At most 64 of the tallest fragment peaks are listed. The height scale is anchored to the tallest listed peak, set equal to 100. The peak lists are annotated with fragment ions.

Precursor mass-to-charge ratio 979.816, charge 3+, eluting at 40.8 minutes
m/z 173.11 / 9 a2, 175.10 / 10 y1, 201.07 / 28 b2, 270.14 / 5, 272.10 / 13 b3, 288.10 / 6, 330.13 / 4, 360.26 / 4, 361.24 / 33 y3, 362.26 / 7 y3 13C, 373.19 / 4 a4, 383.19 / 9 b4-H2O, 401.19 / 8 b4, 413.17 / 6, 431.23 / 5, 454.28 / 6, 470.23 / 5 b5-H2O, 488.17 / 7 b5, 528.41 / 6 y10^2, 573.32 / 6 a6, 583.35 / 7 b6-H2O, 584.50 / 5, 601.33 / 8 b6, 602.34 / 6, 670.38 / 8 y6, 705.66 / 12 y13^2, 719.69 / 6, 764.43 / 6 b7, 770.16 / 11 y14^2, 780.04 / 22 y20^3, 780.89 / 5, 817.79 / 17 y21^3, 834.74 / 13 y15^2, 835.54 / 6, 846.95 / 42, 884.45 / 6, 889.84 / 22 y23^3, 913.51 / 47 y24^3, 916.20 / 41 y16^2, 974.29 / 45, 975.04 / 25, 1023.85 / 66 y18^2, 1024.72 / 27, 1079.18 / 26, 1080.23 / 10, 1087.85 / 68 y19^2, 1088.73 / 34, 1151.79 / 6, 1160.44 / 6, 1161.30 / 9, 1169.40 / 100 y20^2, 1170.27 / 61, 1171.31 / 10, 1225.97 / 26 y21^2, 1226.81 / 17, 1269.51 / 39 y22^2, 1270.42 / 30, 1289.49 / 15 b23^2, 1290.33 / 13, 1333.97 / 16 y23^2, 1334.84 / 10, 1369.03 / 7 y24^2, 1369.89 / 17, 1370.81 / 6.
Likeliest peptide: AEAESLYQSKYEELQITAGRHGDSVR
Chance of being right: 0.99
Modifications: none | Theoretical neutral mass: 2936.4264 Da | Bonds covered: 15 of 25 | Protein match: Keratin, type II cytoskeletal 1 (KRT1, P04264) | Location: 367-392 | Organism: Homo sapiens | Observed mass: 2936.426 Da | Residues the ladder does not order: A1-E2, S9-K10, L14-I16, T17-R20, H21-D23, S24-V25

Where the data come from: In terms of species, the sample is from Homo sapiens. Experimental condition: strain: HEK293T; material: cells; extract: GFP-Trap immunoprecipitate, on-bead tryptic digest. The enzyme used for digestion was trypsin. Setup: Orbitrap Fusion, HCD. The fragment scans are low resolution (about ±0.5 m/z).